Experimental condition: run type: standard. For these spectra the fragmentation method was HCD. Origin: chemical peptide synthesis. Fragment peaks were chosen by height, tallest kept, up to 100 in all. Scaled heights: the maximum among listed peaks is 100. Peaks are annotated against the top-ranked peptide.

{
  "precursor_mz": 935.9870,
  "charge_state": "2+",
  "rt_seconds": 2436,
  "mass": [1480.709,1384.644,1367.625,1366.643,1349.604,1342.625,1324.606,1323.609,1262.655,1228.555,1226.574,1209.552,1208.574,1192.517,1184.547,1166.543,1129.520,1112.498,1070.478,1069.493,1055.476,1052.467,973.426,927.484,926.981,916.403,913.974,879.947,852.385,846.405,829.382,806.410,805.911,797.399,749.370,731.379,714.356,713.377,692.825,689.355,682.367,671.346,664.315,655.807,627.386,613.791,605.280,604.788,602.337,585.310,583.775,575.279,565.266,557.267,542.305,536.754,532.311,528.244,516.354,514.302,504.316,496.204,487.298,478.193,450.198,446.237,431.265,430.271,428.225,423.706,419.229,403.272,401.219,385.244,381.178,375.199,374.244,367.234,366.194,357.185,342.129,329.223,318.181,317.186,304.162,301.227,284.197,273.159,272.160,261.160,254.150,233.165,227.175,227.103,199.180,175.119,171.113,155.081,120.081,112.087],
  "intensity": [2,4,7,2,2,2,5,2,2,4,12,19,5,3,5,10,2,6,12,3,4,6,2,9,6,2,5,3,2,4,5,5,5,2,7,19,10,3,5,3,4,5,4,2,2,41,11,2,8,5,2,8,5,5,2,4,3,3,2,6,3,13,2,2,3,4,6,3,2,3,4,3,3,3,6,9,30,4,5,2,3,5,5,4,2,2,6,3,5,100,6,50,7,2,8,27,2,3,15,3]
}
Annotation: 175.119 [y1], 304.162 [y2], 375.199 [y3], 602.337 [y5], 731.379 [y6], 846.405 [y7], 536.754 [y9++], 1129.520 [y10], 565.266 [y10++], 1226.574 [y11], 613.791 [y11++], 664.315 [y12++], 1384.644 [y13], 692.825 [y13++], 749.370 [y14++], 805.911 [y15++], 261.160 [b2], 374.244 [b3], 357.185 [y3-H2O], 585.310 [y5-NH3], 714.356 [y6-NH3], 829.382 [y7-NH3], 1055.476 [y9-NH3], 528.244 [y9-NH3++], 1112.498 [y10-NH3], 1208.574 [y11-H2O], 1209.552 [y11-NH3], 604.788 [y11-H2O++], 605.280 [y11-NH3++], 655.807 [y12-NH3++], 1366.643 [y13-H2O], 1367.625 [y13-NH3], 1480.709 [y14-NH3], 797.399 [y15-NH3++], 627.386 [b6-H2O], 233.165 [a2], 926.981 [precursor-H2O++], 155.081 [internal PG], 171.113 [internal LG], 199.180 [internal LL-CO], 227.103 [internal PE], 227.175 [internal LL], 254.150 [internal LGT-H2O], 272.160 [internal LGT], 284.197 [internal LLG], 342.129 [internal PED], 381.178 [internal PGPE], 385.244 [internal LLGT], 428.225 [internal EARA], 431.265 [internal FLLG], 496.204 [internal PGPED], 112.087 [Imm-R-NH3], 120.081 [Imm-F], 806.410 [y15++ iso1], 927.484 [precursor-H2O++ iso1]
Match: LFLLGTPGPEDEARAER
Est. probability: 0.99
Modified residues: none; Molecular formula: C82H131N23O27; Measured neutral mass: 1869.959 Da